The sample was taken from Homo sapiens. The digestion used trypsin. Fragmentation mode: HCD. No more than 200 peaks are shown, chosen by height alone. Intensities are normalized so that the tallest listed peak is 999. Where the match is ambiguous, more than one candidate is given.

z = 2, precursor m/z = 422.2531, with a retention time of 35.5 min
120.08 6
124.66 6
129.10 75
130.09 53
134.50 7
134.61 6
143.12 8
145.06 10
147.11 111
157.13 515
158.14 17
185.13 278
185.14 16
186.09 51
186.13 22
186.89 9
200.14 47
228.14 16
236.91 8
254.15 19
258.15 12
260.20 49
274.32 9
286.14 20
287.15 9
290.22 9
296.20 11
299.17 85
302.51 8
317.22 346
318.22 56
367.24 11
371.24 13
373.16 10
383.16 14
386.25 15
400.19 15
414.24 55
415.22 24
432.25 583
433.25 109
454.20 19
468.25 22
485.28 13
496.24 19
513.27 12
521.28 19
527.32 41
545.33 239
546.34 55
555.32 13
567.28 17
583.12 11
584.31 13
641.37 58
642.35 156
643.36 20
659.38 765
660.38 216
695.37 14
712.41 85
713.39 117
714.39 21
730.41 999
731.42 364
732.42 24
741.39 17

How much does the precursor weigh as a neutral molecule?
From (m/z − 1.00728) × 2 we get 842.492 Da.

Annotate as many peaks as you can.
y7 (730.41), y6 (659.38), y4 (432.25), a2 (157.13), y7 iso1 (731.42), y3 (317.22), b2 (185.13), y5 (545.33), y6 iso1 (660.38), y6-NH3 (642.35), y7-NH3 (713.39), y1 (147.11), y4 iso1 (433.25), b3 (299.17), y1-H2O (129.10), y3 iso1 (318.22), y5 iso1 (546.34), y4-H2O (414.24), y1-NH3 (130.09), int AN (186.09), y2 (260.20), int NL-CO (200.14), y7 iso2 (732.42), y4-NH3 (415.22), b2 iso1 (186.13), y7-NH3 iso1 (714.39), y6-NH3 iso1 (643.36), int LN[Deamidated]G (286.14), b6-NH3 (567.28), a2 iso1 (158.14), int NL (228.14), int NLN[Deamidated]G (400.19), b6 (584.31), int LN[Deamidated]G iso1 (287.15)

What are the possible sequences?
IANLN[Deamidated]GLK - almost certain, 99%

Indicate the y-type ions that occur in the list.
y1, y2, y3, y4, y5, y6 and y7.

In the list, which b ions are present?
b2, b3 and b6.